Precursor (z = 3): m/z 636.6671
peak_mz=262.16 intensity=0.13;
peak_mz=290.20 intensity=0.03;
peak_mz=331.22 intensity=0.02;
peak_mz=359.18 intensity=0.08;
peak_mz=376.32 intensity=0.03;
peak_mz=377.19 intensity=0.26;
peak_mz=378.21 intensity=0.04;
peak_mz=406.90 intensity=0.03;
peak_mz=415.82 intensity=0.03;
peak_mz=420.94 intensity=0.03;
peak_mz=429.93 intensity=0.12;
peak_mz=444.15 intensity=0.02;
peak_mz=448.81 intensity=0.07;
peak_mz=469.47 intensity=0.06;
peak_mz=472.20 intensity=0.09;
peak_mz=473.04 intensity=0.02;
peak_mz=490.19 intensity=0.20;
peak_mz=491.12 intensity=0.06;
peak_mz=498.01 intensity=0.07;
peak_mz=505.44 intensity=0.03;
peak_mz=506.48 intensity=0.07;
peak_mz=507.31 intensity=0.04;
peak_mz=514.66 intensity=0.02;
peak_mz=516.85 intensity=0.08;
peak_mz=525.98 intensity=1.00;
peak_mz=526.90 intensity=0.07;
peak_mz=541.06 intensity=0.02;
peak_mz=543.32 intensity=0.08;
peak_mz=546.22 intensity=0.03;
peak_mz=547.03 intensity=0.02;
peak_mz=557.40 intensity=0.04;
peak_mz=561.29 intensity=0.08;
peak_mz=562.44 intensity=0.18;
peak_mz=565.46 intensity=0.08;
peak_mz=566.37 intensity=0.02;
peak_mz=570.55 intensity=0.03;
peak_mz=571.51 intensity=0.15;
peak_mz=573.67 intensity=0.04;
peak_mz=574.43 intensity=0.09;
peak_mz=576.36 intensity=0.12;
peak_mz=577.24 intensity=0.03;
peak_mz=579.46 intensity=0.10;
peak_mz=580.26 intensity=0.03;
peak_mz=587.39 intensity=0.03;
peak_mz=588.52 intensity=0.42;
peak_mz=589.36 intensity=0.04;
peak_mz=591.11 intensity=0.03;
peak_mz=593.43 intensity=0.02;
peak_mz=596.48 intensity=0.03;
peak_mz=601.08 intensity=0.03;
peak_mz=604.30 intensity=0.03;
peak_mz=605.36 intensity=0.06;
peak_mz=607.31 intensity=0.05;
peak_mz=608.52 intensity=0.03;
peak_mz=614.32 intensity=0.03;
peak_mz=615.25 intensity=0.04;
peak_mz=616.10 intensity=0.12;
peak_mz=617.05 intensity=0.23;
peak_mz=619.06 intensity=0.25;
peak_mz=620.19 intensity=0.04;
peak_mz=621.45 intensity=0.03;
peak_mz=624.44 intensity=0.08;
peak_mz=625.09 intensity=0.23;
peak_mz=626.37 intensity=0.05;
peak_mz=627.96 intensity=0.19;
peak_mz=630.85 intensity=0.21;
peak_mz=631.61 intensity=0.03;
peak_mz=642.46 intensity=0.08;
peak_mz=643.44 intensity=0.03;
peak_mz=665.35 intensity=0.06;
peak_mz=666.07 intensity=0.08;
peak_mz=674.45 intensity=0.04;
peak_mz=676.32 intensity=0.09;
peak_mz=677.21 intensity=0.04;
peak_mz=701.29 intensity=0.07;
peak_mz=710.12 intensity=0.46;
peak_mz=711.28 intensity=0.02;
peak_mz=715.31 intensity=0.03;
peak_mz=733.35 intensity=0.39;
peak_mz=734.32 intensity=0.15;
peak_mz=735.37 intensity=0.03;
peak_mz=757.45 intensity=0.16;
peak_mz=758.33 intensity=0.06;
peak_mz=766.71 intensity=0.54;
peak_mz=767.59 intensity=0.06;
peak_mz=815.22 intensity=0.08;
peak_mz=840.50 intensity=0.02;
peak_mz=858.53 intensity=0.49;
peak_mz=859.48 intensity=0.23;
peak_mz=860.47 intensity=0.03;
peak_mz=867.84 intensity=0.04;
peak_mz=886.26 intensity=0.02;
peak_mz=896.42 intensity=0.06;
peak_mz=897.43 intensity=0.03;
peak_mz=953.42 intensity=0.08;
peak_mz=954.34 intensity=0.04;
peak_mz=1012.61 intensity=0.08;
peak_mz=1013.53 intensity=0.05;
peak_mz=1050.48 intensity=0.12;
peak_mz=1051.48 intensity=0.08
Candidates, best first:
1) (tmt)-LTVVDTPGYGDAIN(deam)SR	fairly high, 95%
Calculated mass: 1906.9839 Da | Mass error: -2.3 ppm | Matched intensity: 66%
Peak annotations:
mz,ion
262.16,y2
359.18,y3-H2O
377.19,y3
378.21,y3 iso1
429.93,b6²⁺
472.20,y4-H2O
473.04,y4-H2O iso1
490.19,y4
491.12,y4 iso1
525.98,y10²⁺
561.29,y5
576.36,y11²⁺
579.46,b9-H2O²⁺
588.52,b9²⁺
617.05,b10²⁺
624.44,b4-H2O
630.85,parent-H2O³⁺
642.46,b4
643.44,b4 iso1
676.32,y6
677.21,y6 iso1
710.12,b12²⁺
715.31,y7-H2O
733.35,y7
734.32,y7 iso1
757.45,b5
758.33,b5 iso1
766.71,b13²⁺
840.50,b6-H2O
858.53,b6
859.48,b6 iso1
896.42,y8
897.43,y8 iso1
953.42,y9
954.34,y9 iso1
1012.61,b8
1013.53,b8 iso1
1050.48,y10
1051.48,y10 iso1

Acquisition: The sample analysed here came from Rattus norvegicus. Rats were fed a choline-deficient L-amino acid-defined (CDAA) diet with cholesterol to induce NASH or a choline-supplemented (CSAA) control diet, and liver and plasma were profiled by TMT proteomics at 12 weeks to find fibrosis-predictive plasma biomarkers. Healthy and diseased animals were distributed equally across TMT plexes, and the results were integrated with liver RNA-Seq and histology. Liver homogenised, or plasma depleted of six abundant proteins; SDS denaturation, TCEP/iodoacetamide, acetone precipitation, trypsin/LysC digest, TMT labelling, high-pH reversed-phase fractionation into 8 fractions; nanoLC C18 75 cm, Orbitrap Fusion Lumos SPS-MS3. Sample details: strain: Han Wistar (RjHan:WI); time: 12 weeks on diet; diet: CDAA and CSAA animals mixed in one TMT plex. Digestion protease: trypsin. Mass spectrometer: Orbitrap Fusion Lumos. Fragmentation method: CID. Fragment m/z values are accurate only to about 0.5.